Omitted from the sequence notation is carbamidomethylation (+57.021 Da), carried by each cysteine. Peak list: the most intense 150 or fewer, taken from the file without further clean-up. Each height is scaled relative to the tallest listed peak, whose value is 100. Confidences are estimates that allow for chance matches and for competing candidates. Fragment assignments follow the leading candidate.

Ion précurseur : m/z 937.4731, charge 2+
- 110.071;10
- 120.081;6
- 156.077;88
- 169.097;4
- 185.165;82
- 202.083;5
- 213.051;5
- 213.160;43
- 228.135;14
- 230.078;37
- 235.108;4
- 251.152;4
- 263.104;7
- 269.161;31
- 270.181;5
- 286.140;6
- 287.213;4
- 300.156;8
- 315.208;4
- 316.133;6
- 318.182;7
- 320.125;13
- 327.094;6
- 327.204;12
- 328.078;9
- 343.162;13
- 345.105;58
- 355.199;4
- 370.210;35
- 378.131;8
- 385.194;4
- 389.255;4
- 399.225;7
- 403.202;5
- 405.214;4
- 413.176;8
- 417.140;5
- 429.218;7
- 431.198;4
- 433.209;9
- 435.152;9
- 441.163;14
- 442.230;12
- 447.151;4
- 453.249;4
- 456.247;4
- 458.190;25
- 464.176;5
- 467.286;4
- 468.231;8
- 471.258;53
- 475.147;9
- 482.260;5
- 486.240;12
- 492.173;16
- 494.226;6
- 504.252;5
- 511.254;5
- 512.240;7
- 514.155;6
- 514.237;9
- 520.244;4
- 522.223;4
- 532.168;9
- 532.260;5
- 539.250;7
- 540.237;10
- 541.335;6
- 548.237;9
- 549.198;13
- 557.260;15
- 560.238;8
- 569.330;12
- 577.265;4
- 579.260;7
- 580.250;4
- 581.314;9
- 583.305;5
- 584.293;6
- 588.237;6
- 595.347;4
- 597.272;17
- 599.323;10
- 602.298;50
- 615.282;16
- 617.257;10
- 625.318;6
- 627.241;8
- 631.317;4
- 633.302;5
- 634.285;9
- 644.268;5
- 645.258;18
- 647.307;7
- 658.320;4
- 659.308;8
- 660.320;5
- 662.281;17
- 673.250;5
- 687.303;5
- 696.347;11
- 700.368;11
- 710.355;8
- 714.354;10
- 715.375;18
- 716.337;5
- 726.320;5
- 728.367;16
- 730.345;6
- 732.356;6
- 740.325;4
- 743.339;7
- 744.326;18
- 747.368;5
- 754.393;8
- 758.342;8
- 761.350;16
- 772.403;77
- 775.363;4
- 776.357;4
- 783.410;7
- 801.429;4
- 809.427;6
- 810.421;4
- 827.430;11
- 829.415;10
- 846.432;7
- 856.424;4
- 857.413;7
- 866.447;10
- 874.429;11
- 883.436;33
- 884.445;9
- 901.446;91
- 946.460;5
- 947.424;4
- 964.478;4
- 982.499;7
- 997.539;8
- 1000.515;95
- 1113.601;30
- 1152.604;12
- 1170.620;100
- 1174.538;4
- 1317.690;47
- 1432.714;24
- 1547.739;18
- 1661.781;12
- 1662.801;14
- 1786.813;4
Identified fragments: 1170.620 y11, 1000.515 y9, 901.446 y8, 156.077 y1, 185.165 a2, 772.403 y7, 345.105 int. NDD, 471.258 y4, 602.298 y5, 1317.690 y12, 213.160 b2, 230.078 int. ND, 370.210 y3, 883.436 y8-H2O, 269.161 y2, 1113.601 y10, 458.190 int. LNDD, 1432.714 y13, 744.326 b7-NH3, 715.375 y6, 1547.739 y14, 492.173 int. NDDF, 761.350 b7, 557.260 b5, 228.135 int. LN, 343.162 int. LND, 320.125 int. DFG, 1152.604 y11-H2O, 327.204 b3, 442.230 b4, 1661.781 y15, 874.429 b8, 110.071 imm(H), 435.152 int. DDFG, 884.445 y8-H2O 13C, 433.209 int. DFGL, 378.131 int. DDF, 754.393 y7-H2O, 300.156 int. EGL, 857.413 b8-NH3, 318.182 int. FGL, 399.225 int. GLVE, 846.432 a8, 539.250 b5-H2O, 743.339 b7-H2O, 982.499 y9-H2O, 263.104 int. DF, 120.081 imm(F), 286.140 int. VEG, 202.083 int. ND-CO, 403.202 int. GLMT, 270.181 int. GLV, 687.303 b6-NH3, 453.249 y4-H2O, 856.424 b8-H2O, 431.198 int. EGLM, 251.152 y2-H2O, 235.108 int. DF-CO
Rank 1: VLNDDFGLVEGLMTTIH
Reliability: 0.99
Elemental formula: C83H132N20O27S | Calculated mass: 1872.9292 Da | Error: +1.3 ppm | Intensity explained: 68% | Backbone bonds with an ion: 15 of 16 | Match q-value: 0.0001 | Neutral mass: 1872.932 Da | Termini: one end was not made by the enzyme | Order not fixed by the main ion series: V1-L2

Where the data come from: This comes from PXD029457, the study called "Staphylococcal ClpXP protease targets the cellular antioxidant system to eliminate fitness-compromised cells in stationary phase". Sample species: Staphylococcus aureus. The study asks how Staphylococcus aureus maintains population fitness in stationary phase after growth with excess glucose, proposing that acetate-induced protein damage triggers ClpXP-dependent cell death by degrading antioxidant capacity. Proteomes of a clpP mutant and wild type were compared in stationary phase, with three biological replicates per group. The digest was prepared with trypsin. Acquisition was done on Orbitrap Fusion Lumos.